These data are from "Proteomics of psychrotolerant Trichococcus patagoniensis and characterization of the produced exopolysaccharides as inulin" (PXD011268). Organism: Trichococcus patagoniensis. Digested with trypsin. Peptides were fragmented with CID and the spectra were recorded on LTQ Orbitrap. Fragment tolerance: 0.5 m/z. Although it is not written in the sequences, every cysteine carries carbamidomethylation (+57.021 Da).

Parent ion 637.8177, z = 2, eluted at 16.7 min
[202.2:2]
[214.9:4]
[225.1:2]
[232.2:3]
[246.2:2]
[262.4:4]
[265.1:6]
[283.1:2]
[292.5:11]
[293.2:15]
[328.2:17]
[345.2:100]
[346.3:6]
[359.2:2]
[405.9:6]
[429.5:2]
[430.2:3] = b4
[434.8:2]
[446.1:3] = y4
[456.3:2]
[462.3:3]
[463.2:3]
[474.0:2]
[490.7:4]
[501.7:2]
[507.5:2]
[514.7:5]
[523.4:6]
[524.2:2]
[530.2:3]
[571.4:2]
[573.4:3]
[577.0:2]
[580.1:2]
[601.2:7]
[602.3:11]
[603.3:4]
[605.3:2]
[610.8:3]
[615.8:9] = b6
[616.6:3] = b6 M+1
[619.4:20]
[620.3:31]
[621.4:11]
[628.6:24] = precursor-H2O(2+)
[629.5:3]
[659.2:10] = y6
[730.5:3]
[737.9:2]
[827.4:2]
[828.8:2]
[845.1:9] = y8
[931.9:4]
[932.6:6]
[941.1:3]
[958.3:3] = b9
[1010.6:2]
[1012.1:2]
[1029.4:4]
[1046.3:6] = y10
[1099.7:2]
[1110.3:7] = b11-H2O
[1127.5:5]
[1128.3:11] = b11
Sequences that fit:
* DLNSGENVEAVK [99%]
Modified residues: none
Formula: C52H87N15O22
Monoisotopic mass: 1273.6150 Da
Explained intensity: 20%
Cleavages seen: 6 of 11
Measured neutral mass: 1273.621 Da